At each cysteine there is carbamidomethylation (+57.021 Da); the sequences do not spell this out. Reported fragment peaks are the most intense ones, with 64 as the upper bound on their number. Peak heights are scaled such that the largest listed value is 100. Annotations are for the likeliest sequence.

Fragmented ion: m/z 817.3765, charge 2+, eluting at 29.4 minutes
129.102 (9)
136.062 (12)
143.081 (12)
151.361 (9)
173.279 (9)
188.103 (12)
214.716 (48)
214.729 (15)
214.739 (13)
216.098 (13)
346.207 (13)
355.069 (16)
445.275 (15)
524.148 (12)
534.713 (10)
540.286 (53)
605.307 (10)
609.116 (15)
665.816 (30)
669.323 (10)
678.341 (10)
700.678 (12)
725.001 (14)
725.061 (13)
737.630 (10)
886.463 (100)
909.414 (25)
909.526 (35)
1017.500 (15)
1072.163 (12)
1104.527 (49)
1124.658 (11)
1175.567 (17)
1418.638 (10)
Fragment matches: 346.207 is y_3 +AQK, 445.275 is y_4 +V, 886.463 is y_8, 1017.500 is y_9 +M, 1104.527 is y_10 +S, 1175.567 is y_11 +A, 1418.638 is y_13 +DQ, 216.098 is b_2 +NT, 129.102 is y_1-H2O, 188.103 is a_2
Shortlist: {"NTDQASMPENTVAQK": 0.99}
Mods: none; Formula: C65H108N20O27S; Share of listed intensity explained: 38%; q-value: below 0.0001; Protein: Myosin-10 (Myh10, Q61879); Taxon: Mus musculus; Residues the ladder does not order: N1-T2, D3-Q4, P8-T11, A13-K15

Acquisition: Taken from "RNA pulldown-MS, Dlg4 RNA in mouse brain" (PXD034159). Sampled organism(s): Mus musculus. Adult mouse brain lysate incubated with 5'-biotin RNA probes (A or m6A) on streptavidin-agarose, washed, eluted with free biotin; LC-MS/MS on Q Exactive HF, some runs by MudPIT. Sample conditions: material: brain lysate; extract: RNA pulldown eluate (biotin elution). The proteins had been digested by trypsin. Mass spectrometer: Q Exactive HF.